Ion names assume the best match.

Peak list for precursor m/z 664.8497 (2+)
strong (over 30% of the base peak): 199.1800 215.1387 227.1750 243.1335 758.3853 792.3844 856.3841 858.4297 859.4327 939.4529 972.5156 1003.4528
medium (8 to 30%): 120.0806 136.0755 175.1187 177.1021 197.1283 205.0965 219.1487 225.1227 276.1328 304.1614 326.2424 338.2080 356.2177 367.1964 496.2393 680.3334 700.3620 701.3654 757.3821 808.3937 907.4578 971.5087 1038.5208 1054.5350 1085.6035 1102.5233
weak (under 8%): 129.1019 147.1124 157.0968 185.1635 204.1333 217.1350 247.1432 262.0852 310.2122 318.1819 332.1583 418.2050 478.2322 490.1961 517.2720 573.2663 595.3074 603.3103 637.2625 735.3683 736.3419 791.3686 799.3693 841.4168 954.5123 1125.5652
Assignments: b2 = 227.18 | a2 = 199.18 | y9 = 1003.45 | y8 = 856.38 | y9-CH4SO = 939.45 | y8-CH4SO = 792.38 | y10 = 1102.52 | y10-CH4SO = 1038.52 | imm. F = 120.08 | y3 = 367.20 | y4 = 496.24 | b3 = 326.24 | imm. Y = 136.08 | y5 = 595.31 | y7 = 799.37 | y2 = 204.13 | b10 = 1125.57 | y7-CH4SO = 735.37 | y1-H2O = 129.10 | y1 = 147.11 | y4-H2O = 478.23 | internal GGM[Oxidation] = 262.09
Call: LLVFGGM[Oxidation]VEYGK - 0.99
Formula: C62H97N13O17S
Mass error: +0.2 ppm
Intensity explained: 46%
Neutral mass: 1327.685 Da
Residues the ladder does not order: G6-M7

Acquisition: The sample was digested using trypsin. Measured on Orbitrap Fusion Lumos.